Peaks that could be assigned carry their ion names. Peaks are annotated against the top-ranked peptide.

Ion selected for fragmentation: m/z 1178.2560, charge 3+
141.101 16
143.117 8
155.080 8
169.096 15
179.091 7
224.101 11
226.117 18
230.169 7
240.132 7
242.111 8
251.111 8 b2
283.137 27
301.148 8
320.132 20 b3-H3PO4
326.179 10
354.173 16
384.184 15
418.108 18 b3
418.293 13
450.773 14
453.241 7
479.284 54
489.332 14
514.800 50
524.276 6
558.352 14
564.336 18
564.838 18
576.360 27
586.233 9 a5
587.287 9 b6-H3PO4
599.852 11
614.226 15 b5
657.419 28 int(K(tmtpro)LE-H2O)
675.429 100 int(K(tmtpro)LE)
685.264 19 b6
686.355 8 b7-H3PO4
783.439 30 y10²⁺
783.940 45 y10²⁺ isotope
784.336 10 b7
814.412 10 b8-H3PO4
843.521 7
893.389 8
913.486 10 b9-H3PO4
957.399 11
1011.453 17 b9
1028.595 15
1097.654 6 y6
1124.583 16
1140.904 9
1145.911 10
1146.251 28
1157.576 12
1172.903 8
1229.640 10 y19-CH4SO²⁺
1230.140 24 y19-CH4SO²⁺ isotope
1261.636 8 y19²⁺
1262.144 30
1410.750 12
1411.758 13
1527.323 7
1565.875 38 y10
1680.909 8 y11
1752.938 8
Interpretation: (ac)-AHS(ph)PVAVQVPGM(ox)QNNIADPEELFTK(tmtpro)LER - fairly confident
PTMs: acetylation on the N-terminus, phosphorylation on S3, oxidation on M12 and a TMTpro tag on K25
Elemental formula: C145[13C]7H244N39[15N]2O51PS
Precursor mass error: +1.9 ppm
Share of listed intensity explained: 42%
Bonds covered: 9 of 27
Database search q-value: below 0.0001

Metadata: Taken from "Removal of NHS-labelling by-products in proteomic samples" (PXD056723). Species in the dataset: Homo sapiens and Bos taurus. Proteins were digested with trypsin. Fragmentation: HCD; instrument: Orbitrap Ascend.